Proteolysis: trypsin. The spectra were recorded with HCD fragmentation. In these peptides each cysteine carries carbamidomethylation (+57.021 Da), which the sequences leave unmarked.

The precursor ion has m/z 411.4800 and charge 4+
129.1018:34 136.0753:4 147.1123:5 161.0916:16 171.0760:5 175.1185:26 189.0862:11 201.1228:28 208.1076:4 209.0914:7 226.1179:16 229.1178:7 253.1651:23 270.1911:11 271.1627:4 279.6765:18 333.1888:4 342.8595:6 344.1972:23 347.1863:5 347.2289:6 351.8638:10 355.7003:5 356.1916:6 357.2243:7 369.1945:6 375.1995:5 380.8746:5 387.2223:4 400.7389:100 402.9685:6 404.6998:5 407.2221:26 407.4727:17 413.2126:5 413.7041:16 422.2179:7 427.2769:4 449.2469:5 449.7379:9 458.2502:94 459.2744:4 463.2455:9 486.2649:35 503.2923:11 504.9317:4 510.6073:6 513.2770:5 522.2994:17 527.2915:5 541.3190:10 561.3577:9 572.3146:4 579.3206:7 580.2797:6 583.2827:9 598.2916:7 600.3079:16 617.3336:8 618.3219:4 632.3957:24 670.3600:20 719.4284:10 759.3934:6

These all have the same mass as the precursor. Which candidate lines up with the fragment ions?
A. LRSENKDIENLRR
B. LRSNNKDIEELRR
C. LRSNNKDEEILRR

Answer: A
Tally of matched b and y ions: 13 for A, 5 for B and 5 for C.

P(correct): 0.99
Peak assignments: 175.1185 = y1; 201.1228 = internal-DI-CO; 229.1178 = internal-DI; 253.1651 = b2-NH3; 270.1911 = b2; 271.1627 = y4-NH3++; 279.6765 = y4++; 344.1972 = y5++; 355.7003 = b6-H2O++; 356.1916 = b6-NH3++; 357.2243 = b3; 400.7389 = y6++; 407.2221 = p-NH3++++; 407.4727 = p-NH3++++ iso1; 413.2126 = b7-H2O++; 413.7041 = b7-NH3++; 422.2179 = b7++; 427.2769 = y3-NH3; 449.2469 = y7-H2O++; 449.7379 = y7-NH3++; 458.2502 = y7++; 486.2649 = b4; 510.6073 = y12+++; 513.2770 = internal-ENLR; 522.2994 = y8++; 541.3190 = y4-NH3; 572.3146 = a5; 579.3206 = y9++; 583.2827 = b5-NH3; 600.3079 = b5; 670.3600 = y5-NH3